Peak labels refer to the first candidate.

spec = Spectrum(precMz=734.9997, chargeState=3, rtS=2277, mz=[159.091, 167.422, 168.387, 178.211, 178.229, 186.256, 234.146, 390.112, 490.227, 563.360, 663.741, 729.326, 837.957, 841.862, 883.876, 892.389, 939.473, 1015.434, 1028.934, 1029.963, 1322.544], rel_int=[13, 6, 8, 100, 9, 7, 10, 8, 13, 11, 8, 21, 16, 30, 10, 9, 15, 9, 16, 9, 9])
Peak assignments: 159.091 Imm-W, 234.146 y2, 390.112 b3, 729.326 p-NH3+++, 841.862 b14++, 883.876 b15-NH3++, 892.389 b15++, 1028.934 b17++
Interpretation: C(cam)NDQDTRTSYRIGDTWSK
Posterior probability: 90%
Mods: carbamidomethylation on C1
Monoisotopic mass: 2201.9760 Da
Share of listed intensity explained: 35%
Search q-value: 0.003
Protein match: Fibronectin (FN1, G7N8U7)
Organism: Macaca mulatta

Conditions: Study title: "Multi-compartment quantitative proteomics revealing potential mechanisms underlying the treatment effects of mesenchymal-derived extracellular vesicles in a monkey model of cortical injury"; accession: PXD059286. The sample was prepared from Macaca mulatta. The sample: material: depleted plasma; health: cortical injury of primary motor cortex; time: 14 days after injury (before second infusion). The digestion used trypsin. MS/MS on Orbitrap Fusion Lumos, fragmentation by HCD.